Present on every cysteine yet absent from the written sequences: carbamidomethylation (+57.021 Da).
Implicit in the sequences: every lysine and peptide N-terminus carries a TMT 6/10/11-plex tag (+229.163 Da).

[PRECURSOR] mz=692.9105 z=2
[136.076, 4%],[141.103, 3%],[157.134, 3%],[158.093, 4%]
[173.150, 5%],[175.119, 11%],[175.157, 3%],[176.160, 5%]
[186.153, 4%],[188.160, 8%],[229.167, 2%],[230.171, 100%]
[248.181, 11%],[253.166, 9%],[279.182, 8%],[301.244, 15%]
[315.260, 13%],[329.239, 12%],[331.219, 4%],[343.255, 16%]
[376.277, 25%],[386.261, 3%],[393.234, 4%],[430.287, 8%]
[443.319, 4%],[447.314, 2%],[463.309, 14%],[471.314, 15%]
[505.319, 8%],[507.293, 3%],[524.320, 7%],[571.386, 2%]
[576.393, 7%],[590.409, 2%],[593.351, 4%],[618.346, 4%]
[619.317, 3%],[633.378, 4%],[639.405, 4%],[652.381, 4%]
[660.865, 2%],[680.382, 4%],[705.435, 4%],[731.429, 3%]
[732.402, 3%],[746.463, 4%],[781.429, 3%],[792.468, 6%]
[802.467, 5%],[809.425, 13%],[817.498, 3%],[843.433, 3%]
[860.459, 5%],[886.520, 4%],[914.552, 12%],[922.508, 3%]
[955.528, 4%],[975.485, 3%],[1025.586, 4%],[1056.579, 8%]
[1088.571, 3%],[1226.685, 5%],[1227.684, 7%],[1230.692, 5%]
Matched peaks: 376.277 [y1]; 463.309 [y2]; 576.393 [y3]; 705.435 [y4]; 792.468 [y5]; 955.528 [y6]; 1056.579 [y7]; 329.239 [b1]; 430.287 [b2]; 593.351 [b3]; 680.382 [b4]; 809.425 [b5]; 922.508 [b6]; 301.244 [a1]; 781.429 [a5]; 136.076 [Imm-Y]; 230.171 [whole tag]
Candidates:
  VTYSEISK [99%]
Modified residues: only the fixed ones; Monoisotopic mass: 1383.8015 Da; Intensity explained: 49%; Cleavages seen: 7 of 7; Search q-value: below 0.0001; Source protein: 480-kDa ankyrinG (Ank3, W6PPR4); Organism: Mus musculus; Observed mass: 1383.806 Da

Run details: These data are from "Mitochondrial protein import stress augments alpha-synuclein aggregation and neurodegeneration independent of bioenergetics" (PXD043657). Sample: Mus musculus. Proteolytic enzyme: trypsin. The mass spectrometer was Orbitrap Fusion Lumos.